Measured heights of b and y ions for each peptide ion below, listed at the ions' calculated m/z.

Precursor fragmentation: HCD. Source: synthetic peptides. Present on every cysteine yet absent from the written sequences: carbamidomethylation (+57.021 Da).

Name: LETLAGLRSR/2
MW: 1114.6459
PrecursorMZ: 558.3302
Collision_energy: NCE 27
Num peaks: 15
175.1190 13 y1+
243.1339 21 b2+
262.1510 8 y2+
344.1816 19 b3+
386.7430 9 y7++
418.2521 3 y3+
437.2669 100 y8++
457.2657 3 b4+
501.7882 11 y9++
528.3028 6 b5+
588.3576 13 y5+
659.3947 14 y6+
772.4788 4 y7+
873.5265 10 y8+
941.5414 11 b9+

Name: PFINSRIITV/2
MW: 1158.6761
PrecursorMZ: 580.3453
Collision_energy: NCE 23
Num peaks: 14
118.0863 14 y1+
219.1339 62 y2+
245.1284 57 b2+
358.2125 19 b3+
414.7400 24 b7++
471.2820 86 b8++
521.8058 95 b9++
688.4352 14 y6+
802.4781 52 y7+
828.4727 24 b7+
915.5622 100 y8+
941.5567 67 b8+
1042.6044 14 b9+
1062.6306 29 y9+

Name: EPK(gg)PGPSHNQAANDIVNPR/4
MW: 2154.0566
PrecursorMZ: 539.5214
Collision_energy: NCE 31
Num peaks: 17
175.1190 4 y1+
193.6110 1 y3++
243.1452 3 y4++
272.1717 11 y2+
386.2146 29 y3+
469.2405 9 b3+
485.2831 100 y4+
529.7543 1 b9++
593.7836 2 b10++
598.3671 8 y5+
606.3100 3 y11++
629.3022 6 b11++
664.8207 6 b12++
721.8422 3 b13++
779.3557 13 b14++
827.4370 4 y7+
835.8977 3 b15++

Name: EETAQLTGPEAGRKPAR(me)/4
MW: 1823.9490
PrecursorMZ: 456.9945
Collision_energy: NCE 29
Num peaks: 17
189.1346 6 y1+
259.0925 3 b2+
332.5297 23 y9+++
349.7246 3 y6++
351.5368 8 y10+++
357.2245 1 y3+
360.1401 2 b3+
385.2432 15 y7++
431.1772 2 b4+
449.7645 15 y8++
498.2909 52 y9++
526.8016 100 y10++
559.2358 9 b5+
577.3254 91 y11++
633.8675 25 y12++
672.3199 3 b6+
697.8968 2 y13++

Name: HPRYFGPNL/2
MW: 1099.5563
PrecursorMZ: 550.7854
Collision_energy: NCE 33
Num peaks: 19
132.1019 6 y1+
235.1190 12 b2+
246.1448 4 y2+
343.1976 9 y3+
351.1795 2 b5++
379.6903 14 b6++
391.2201 2 b3+
400.2191 4 y4+
428.2166 15 b7++
482.2560 1 y8++
485.2381 30 b8++
547.2875 4 y5+
554.2834 4 b4+
701.3518 8 b5+
710.3508 1 y6+
758.3733 34 b6+
866.4519 8 y7+
963.5047 100 y8+
969.4689 11 b8+

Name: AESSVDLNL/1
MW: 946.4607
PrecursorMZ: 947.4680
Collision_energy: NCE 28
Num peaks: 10
201.0870 33 b2+
246.1448 34 y2+
288.1190 30 b3+
359.2289 5 y3+
375.1510 24 b4+
474.2195 21 b5+
589.2464 100 b6+
702.3304 52 b7+
747.3883 4 y7+
816.3734 23 b8+

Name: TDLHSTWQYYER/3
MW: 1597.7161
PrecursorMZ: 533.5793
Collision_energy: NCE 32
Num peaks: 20
175.1190 26 y1+
217.0819 29 b2+
234.1161 4 y3++
304.1616 19 y2+
315.6477 6 y4++
421.1956 9 b7++
467.2249 63 y3+
485.2249 2 b8++
554.2569 8 b5+
630.2882 100 y4+
635.2860 2 y9++
655.3046 17 b6+
691.8280 3 y10++
749.3415 2 y11++
758.3468 28 y5+
841.3839 8 b7+
944.4261 2 y6+
969.4424 5 b8+
1045.4738 2 y7+
1132.5059 4 y8+

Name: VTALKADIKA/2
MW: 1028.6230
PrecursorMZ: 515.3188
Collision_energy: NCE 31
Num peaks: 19
201.1234 58 b2+
218.1499 42 y2+
272.1605 13 b3+
323.2001 3 y6++
331.2340 79 y3+
379.7422 8 y7++
385.2445 16 b4+
415.2607 38 y8++
465.7846 75 y9++
470.7949 13 b9++
513.3395 4 b5+
517.2980 24 y5+
584.3766 11 b6+
645.3930 30 y6+
699.4036 100 b7+
758.4771 23 y7+
812.4876 40 b8+
829.5142 62 y8+
930.5618 19 y9+

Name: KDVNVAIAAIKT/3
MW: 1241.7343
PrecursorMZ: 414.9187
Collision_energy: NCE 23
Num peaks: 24
120.0655 10 y1+
216.6445 3 y4++
248.1605 21 y2+
252.1630 11 y5++
278.6581 6 b5++
308.7050 18 y6++
314.1767 37 b6++
343.1976 2 b3+
344.2236 1 y7++
361.2445 17 y3+
370.7187 10 b7++
406.2372 8 b8++
432.2816 42 y4+
441.7558 2 b9++
457.2405 29 b4+
503.3188 96 y5+
556.3090 98 b5+
616.4028 66 y6+
627.3461 100 b6+
687.4399 9 y7+
740.4301 26 b7+
811.4672 5 b8+
882.5043 3 b9+
995.5884 4 b10+

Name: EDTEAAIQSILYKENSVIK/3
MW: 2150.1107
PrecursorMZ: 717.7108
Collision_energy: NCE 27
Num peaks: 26
147.1128 5 y1+
245.0768 13 b2+
260.1969 5 y2+
346.1245 5 b3+
475.1671 1 b4+
490.7742 2 y8++
546.2042 2 b5+
547.3162 5 y9++
560.3402 2 y5+
603.8583 2 y10++
617.2413 2 b6+
647.3743 14 y11++
689.3828 4 y6+
711.4036 42 y12++
767.9456 58 y13++
803.4642 86 y14++
817.4778 6 y7+
838.9827 100 y15++
903.5040 29 y16++
954.0278 30 y17++
980.5411 11 y8+
1011.5413 4 y18++
1093.6252 12 y9+
1206.7092 3 y10+
1293.7413 6 y11+
1421.7998 2 y12+

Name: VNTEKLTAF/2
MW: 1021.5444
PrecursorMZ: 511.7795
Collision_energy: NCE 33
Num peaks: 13
166.0863 100 y1+
214.1186 35 b2+
237.1234 26 y2+
315.1663 7 b3+
338.1711 2 y3+
572.3038 3 b5+
579.3501 13 y5+
685.3879 7 b6+
708.3926 11 y6+
786.4356 8 b7+
809.4404 25 y7+
857.4727 6 b8+
923.4833 14 y8+

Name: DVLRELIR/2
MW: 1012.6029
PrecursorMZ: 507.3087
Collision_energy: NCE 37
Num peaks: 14
175.1190 64 y1+
215.1026 18 b2+
288.2030 5 y2+
307.1689 2 b5++
328.1867 2 b3+
343.7190 4 y5++
400.2610 7 y6++
401.2871 13 y3+
449.7953 100 y7++
484.2878 6 b4+
530.3297 20 y4+
613.3304 13 b5+
726.4145 21 b6+
839.4985 12 b7+